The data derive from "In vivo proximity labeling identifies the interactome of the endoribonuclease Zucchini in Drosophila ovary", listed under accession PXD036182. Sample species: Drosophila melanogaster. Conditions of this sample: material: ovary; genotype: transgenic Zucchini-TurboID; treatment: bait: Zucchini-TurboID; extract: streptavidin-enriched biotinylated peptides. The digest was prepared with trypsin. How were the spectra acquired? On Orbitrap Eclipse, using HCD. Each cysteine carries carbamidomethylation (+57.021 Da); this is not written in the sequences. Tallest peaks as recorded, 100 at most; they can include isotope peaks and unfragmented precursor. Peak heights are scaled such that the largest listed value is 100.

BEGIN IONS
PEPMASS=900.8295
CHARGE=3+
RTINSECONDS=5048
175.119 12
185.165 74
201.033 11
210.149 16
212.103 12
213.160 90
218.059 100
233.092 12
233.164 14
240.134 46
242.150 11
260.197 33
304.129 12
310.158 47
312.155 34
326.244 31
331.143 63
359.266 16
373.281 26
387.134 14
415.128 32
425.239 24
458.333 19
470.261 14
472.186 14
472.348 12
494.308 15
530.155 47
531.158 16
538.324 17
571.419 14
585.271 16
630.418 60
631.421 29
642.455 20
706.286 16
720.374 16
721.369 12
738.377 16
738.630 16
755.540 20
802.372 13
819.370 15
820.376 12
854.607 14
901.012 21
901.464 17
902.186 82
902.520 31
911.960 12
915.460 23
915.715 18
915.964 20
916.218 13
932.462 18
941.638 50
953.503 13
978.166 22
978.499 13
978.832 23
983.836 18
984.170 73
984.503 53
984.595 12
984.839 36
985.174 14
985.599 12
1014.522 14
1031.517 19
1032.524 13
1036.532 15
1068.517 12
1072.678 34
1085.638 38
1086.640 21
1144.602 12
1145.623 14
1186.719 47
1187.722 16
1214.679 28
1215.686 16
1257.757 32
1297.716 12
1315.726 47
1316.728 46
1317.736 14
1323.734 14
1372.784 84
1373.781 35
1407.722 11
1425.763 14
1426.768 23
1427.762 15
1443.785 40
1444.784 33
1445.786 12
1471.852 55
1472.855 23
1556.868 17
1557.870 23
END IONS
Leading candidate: IVIFSCPVDIIQTETK[+226.0776]GTVLIK
Estimated probability: 0.90
Calculated mass: 2699.4642 Da
Explained intensity: 37%
Backbone bonds with an ion: 14 of 21
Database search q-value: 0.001
Source protein: T-complex protein 1 subunit theta (CCT8, Q7K3J0)
Position in protein: 239-260
Species: Drosophila melanogaster
Order taken from the database: I1-V2, F4-C6, P7-D9, G17-T18, I21-K22
Ions assigned:
185.165 → a2
213.160 → b2
260.197 → y2
312.155 → int PVD
326.244 → b3
373.281 → y3
425.239 → int PVDI
470.261 → int DIIQ
472.186 → int CPVD
472.348 → y4
538.324 → int PVDII
585.271 → int ETK[+226.0776]
630.418 → y6
631.421 → y6 13C
720.374 → b6
984.595 → y7
985.599 → y7 13C
1031.517 → b9
1032.524 → b9 13C
1085.638 → y8
1086.640 → y8 13C
1144.602 → b10
1214.679 → y9
1215.686 → y9 13C
1297.716 → y10-H2O
1315.726 → y10
1316.728 → y10 13C
1317.736 → y10 13C2
1425.763 → y11-H2O
1426.768 → y11-NH3
1427.762 → y11-NH3 13C
1443.785 → y11
1444.784 → y11 13C
1445.786 → y11 13C2
1556.868 → y12
1557.870 → y12 13C